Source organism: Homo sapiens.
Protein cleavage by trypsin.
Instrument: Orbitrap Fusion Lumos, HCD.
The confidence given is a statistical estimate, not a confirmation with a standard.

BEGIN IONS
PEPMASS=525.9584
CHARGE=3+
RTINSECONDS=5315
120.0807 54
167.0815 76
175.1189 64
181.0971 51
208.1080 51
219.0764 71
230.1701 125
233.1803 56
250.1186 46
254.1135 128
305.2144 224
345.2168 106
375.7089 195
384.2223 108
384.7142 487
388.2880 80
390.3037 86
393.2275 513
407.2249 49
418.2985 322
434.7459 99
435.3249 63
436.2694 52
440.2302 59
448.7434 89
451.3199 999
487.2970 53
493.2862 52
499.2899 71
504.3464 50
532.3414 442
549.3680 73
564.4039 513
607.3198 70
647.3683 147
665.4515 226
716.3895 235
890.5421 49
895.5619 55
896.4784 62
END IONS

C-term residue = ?
That is lysine (K).

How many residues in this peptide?
Residues: 8.

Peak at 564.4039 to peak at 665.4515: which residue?
Gap 101.0476: threonine (T), residue mass 101.0477.

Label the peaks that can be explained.
451.3199 is y1; 564.4039 is y2; 665.4515 is y3; 418.2985 is b1; 532.3414 is b2; 647.3683 is b3; 716.3895 is b4-H3PO4; 390.3037 is a1; 504.3464 is a2; 305.2144 is intact tag

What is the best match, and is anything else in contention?
* (+304.21)-LNDS(+79.97)PTLK(+304.21) (99%)

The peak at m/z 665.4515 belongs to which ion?
m/z 665.4515 = y3; the last 3 residues (TLK), charge 1+.